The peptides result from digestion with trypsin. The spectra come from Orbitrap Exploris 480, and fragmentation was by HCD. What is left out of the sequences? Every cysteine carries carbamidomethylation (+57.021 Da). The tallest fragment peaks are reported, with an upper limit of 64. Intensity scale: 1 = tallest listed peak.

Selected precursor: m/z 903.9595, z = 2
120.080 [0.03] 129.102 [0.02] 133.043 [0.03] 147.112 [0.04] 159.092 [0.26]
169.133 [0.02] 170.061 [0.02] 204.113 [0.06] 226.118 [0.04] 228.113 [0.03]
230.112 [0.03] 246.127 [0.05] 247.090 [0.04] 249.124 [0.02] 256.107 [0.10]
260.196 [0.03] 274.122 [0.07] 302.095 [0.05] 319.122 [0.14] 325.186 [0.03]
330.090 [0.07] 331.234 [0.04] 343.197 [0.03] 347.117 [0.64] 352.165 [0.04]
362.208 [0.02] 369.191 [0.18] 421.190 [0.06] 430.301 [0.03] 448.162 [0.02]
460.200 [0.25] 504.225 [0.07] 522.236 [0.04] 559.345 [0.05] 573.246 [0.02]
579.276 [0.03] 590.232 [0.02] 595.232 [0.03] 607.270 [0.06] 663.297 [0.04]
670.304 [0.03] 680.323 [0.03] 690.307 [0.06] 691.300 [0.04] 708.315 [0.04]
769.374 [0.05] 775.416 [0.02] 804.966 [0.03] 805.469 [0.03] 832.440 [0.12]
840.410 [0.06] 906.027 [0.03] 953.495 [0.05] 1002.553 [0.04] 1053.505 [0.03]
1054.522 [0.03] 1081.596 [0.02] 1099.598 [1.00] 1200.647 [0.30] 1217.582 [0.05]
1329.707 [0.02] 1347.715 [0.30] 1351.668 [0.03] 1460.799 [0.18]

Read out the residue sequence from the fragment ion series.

Taking the precursor at m/z 903.9595 with its charge of 2+, we get a neutral mass of 1805.904 Da.

y series (read from the C-terminus; start 19.018, water plus a proton):
y1 147.112: +128.094 = K
y2 260.196: +113.084 = L/I
y3 331.234: +71.038 = A
y4 430.301: +99.067 = V
y5 559.345: +129.044 = E
y7 775.416: +216.071 = a gap that fits D + T, or E + S (order open)
y8 832.440: +57.024 = G
y10 1002.553: +170.113 = a gap that fits A + V, or G + L/I (order open)
y11 1099.598: +97.045 = P
y12 1200.647: +101.049 = T
y13 1347.715: +147.068 = F
y14 1460.799: +113.084 = L/I
Final y -> MH+: 346.11 = a gap that fits C(+57.02) + W (order open)

Starting from a proton (1.007), the b series reads from the N-terminus:
b2 347.117: +346.110 = a gap that fits C(+57.02) + W (order open)
b3 460.200: +113.083 = L/I
b4 607.270: +147.070 = F
b5 708.315: +101.045 = T

The steps fix [346.110]LFTP[170.113]G[216.071]EVALK, where a mass stands for residues that they leave open. L = Leu or Ile.

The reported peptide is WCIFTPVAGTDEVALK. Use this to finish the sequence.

Gap 346.110 -> WC(cam) (346.110)
Gap 170.113 -> VA (170.106)
Gap 216.071 -> TD (216.075)
Its calculated mass is 1805.902 Da, and the precursor gives 1805.904.

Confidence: almost certain, 99%
Labelled peaks: {"y1": 147.112, "y2": 260.196, "y3": 331.234, "y4": 430.301, "y5": 559.345, "y7": 775.416, "y8": 832.440, "y10": 1002.553, "y11": 1099.598, "y12": 1200.647, "y13": 1347.715, "y14": 1460.799, "b2": 347.117, "b3": 460.200, "b4": 607.270, "b5": 708.315, "y1-H2O": 129.102, "y11-H2O": 1081.596, "y13-H2O": 1329.707, "b5-H2O": 690.307, "a2": 319.122, "a4": 579.276, "a5": 680.323, "internal-AGT": 230.112, "internal-CI-CO": 246.127, "internal-FT": 249.124, "internal-CI": 274.122, "internal-PVAG": 325.186, "internal-IFT": 362.208, "internal-CIF": 421.190, "internal-CIFT": 522.236, "F immonium": 120.080, "C(cam) immonium": 133.043, "W immonium": 159.092}